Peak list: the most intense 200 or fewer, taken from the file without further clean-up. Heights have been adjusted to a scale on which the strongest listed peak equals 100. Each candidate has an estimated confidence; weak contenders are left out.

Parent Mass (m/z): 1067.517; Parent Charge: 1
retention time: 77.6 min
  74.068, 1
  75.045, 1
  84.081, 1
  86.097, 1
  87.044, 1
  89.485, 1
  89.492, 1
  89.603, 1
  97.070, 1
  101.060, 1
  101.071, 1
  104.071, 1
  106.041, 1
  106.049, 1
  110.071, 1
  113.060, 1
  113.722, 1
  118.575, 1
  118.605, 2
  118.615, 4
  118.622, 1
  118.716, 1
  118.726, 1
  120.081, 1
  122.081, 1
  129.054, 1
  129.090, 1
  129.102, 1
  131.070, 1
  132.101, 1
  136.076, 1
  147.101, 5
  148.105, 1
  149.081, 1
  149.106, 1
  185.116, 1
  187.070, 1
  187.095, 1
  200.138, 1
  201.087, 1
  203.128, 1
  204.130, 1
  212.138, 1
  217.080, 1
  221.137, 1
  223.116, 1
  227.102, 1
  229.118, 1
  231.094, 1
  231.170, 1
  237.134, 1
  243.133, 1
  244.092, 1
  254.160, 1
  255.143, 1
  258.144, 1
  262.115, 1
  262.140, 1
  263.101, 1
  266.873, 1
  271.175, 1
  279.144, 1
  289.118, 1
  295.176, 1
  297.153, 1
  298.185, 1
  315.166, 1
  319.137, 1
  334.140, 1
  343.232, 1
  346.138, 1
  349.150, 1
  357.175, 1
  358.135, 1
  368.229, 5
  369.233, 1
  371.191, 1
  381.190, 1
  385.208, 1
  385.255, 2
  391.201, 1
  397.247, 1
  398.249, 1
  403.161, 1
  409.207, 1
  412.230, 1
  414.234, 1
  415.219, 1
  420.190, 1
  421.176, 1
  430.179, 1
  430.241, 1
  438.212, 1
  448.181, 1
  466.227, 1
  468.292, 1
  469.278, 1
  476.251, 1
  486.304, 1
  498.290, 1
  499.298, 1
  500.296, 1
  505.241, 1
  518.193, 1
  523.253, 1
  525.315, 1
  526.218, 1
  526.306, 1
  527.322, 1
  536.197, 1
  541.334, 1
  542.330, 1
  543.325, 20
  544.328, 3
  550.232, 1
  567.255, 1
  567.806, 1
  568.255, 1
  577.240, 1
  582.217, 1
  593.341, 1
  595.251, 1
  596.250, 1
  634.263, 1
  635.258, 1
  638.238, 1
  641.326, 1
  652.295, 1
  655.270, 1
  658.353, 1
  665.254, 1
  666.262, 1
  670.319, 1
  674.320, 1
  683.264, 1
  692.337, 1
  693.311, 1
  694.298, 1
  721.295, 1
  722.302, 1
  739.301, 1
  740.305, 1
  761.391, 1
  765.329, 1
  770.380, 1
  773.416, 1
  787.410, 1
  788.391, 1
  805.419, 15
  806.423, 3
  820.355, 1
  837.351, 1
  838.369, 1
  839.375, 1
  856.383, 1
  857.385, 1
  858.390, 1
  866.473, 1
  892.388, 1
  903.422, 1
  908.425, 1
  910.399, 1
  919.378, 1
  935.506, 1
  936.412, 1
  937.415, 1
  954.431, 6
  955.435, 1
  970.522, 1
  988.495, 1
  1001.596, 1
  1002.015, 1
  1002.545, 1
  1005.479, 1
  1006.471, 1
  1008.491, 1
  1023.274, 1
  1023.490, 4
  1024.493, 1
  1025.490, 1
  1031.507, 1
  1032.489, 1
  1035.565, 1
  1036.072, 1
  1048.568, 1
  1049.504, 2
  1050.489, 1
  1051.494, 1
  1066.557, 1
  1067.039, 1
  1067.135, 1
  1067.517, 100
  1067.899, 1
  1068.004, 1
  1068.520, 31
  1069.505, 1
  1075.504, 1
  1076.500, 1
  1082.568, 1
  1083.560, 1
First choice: FDFDGTPRL
Assignment confidence: very high, 99%
Chemical formula: C49H70N12O15; Calculated mass: 1066.5084 Da; Matched intensity: 73%; Backbone bonds with an ion: 6 of 8; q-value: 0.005; Protein: Proteasome subunit alpha type-7 (PSMA7, O14818); Location: 136-144; Measured neutral mass: 1066.510 Da; Residues whose order the peaks leave open: F1-D2, P7-R8
Interpreted peaks: y1 132.101; y3 385.255; y4 486.304; y5 543.325; y6 658.353; y7 805.419; b2 263.101; b5 582.217; b6 683.264; b8 936.412; y4-H2O 468.292; y4-NH3 469.278; y5-H2O 525.315; y5-NH3 526.306; y6-NH3 641.326; y7-H2O 787.410; y7-NH3 788.391; y8-NH3 903.422; b6-H2O 665.254; a6 655.270; a8 908.425; prec-H2O 1049.504; prec-NH3 1050.489; prec 1067.517; int. PR 254.160; int. GTPR 412.230; L/I immonium 86.097; F immonium 120.081; y5 isotope 544.328; b6-H2O isotope 666.262; y7 isotope 806.423; b8 isotope 937.415; prec-NH3 isotope 1051.494; prec isotope 1068.520

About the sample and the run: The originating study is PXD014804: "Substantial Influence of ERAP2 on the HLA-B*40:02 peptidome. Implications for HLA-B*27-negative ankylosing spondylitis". organism=Homo sapiens. Conditions of this sample: strain: HMy2.C1R transfected with HLA-B*40:02; material: B lymphoblastoid cells; extract: HLA class I-bound peptides (W6/32 immunoaffinity, acid elution). No protease was used to prepare these peptides. Precursors were fragmented using HCD; instrument: Q Exactive.